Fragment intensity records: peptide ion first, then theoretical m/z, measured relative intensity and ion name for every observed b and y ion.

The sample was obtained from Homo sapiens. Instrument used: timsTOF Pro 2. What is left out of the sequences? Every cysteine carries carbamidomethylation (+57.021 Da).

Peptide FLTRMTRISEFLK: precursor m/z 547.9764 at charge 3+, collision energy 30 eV
MZ=261.160|INT=377 "b2",
MZ=407.265|INT=445 "y3",
MZ=497.290|INT=335 "y8++",
MZ=536.308|INT=274 "y4",
MZ=553.811|INT=541 "b9++",
MZ=562.810|INT=406 "y9++",
MZ=618.332|INT=664 "b10++",
MZ=623.340|INT=290 "y5",
MZ=691.385|INT=293 "y11++",
MZ=691.866|INT=999 "b11++",
MZ=736.424|INT=274 "y6",
MZ=747.927|INT=74 "y12++",
MZ=748.408|INT=664 "b12++",
MZ=750.397|INT=139 "b6",
MZ=1124.613|INT=180 "y9"

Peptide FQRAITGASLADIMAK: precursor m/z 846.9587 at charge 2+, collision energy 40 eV
MZ=218.150|INT=94 "y2",
MZ=349.190|INT=167 "y3",
MZ=432.235|INT=44 "b3",
MZ=462.274|INT=197 "y4",
MZ=503.272|INT=40 "b4",
MZ=577.301|INT=63 "y5",
MZ=616.357|INT=30 "b5",
MZ=648.339|INT=38 "y6",
MZ=717.404|INT=44 "b6",
MZ=761.423|INT=28 "y7",
MZ=774.426|INT=45 "b7",
MZ=845.463|INT=52 "b8",
MZ=848.455|INT=999 "y8",
MZ=919.492|INT=8 "y9",
MZ=932.495|INT=60 "b9",
MZ=976.513|INT=39 "y10",
MZ=1045.579|INT=79 "b10",
MZ=1077.561|INT=25 "y11",
MZ=1116.616|INT=32 "b11",
MZ=1190.645|INT=32 "y12",
MZ=1231.643|INT=77 "b12",
MZ=1261.682|INT=10 "y13",
MZ=1344.727|INT=39 "b13",
MZ=1475.767|INT=57 "b14",
MZ=1546.805|INT=45 "b15"

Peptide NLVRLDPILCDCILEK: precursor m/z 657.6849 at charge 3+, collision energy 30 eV
MZ=276.155|INT=294 "y2",
MZ=327.203|INT=39 "b3",
MZ=356.211|INT=619 "b6++",
MZ=404.737|INT=579 "b7++",
MZ=461.279|INT=398 "b8++",
MZ=469.210|INT=852 "y7++",
MZ=483.304|INT=285 "b4",
MZ=502.324|INT=298 "y4",
MZ=517.821|INT=566 "b9++",
MZ=525.752|INT=718 "y8++",
MZ=630.820|INT=368 "y10++",
MZ=662.354|INT=324 "y5",
MZ=688.333|INT=428 "y11++",
MZ=711.415|INT=761 "b6",
MZ=777.381|INT=540 "y6",
MZ=808.468|INT=874 "b7",
MZ=822.926|INT=493 "y13++",
MZ=872.460|INT=372 "y14++",
MZ=921.552|INT=718 "b8",
MZ=937.412|INT=999 "y7",
MZ=1034.636|INT=294 "b9",
MZ=1050.496|INT=614 "y8",
MZ=1163.580|INT=52 "y9",
MZ=1260.633|INT=316 "y10"

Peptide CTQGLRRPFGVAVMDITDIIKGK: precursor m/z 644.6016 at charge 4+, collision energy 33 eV
MZ=332.229|INT=239 "y3",
MZ=337.216|INT=550 "y6++",
MZ=387.740|INT=988 "y7++",
MZ=444.282|INT=256 "y8++",
MZ=445.313|INT=462 "y4",
MZ=447.166|INT=259 "b4",
MZ=501.795|INT=512 "y9++",
MZ=558.397|INT=352 "y5",
MZ=558.790|INT=341 "b9++",
MZ=567.315|INT=314 "y10++",
MZ=616.850|INT=377 "y11++",
MZ=636.835|INT=468 "b11++",
MZ=672.354|INT=317 "b12++",
MZ=673.424|INT=545 "y6",
MZ=721.888|INT=550 "b13++",
MZ=774.472|INT=768 "y7",
MZ=787.408|INT=344 "b14++",
MZ=844.922|INT=999 "b15++",
MZ=887.556|INT=429 "y8",
MZ=901.464|INT=682 "b16++",
MZ=930.524|INT=58 "y17++",
MZ=951.987|INT=289 "b17++",
MZ=1002.583|INT=179 "y9",
MZ=1009.501|INT=371 "b18++",
MZ=1066.043|INT=99 "b19++",
MZ=1122.585|INT=190 "b20++",
MZ=1133.623|INT=168 "y10",
MZ=1173.595|INT=118 "b10"

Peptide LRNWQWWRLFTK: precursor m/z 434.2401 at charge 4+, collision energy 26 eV
MZ=285.661|INT=999 "b4++",
MZ=384.235|INT=634 "b3",
MZ=570.315|INT=729 "b4",
MZ=664.414|INT=674 "y5",
MZ=698.373|INT=706 "b5",
MZ=850.493|INT=817 "y6",
MZ=884.453|INT=634 "b6",
MZ=1036.573|INT=349 "y7"

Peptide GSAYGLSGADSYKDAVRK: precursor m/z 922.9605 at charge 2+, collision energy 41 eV
MZ=473.319|INT=318 "y4",
MZ=588.346|INT=999 "y5",
MZ=716.441|INT=863 "y6",
MZ=1081.564|INT=878 "y9",
MZ=1209.622|INT=484 "y11"

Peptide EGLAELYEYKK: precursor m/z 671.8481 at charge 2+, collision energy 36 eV
MZ=275.208|INT=563 "y2",
MZ=300.155|INT=558 "b3",
MZ=371.193|INT=390 "b4",
MZ=438.271|INT=243 "y3",
MZ=500.235|INT=243 "b5",
MZ=567.314|INT=401 "y4",
MZ=613.319|INT=183 "b6",
MZ=730.377|INT=396 "y5",
MZ=843.461|INT=999 "y6",
MZ=972.504|INT=304 "y7",
MZ=1043.541|INT=396 "y8",
MZ=1213.646|INT=360 "y10"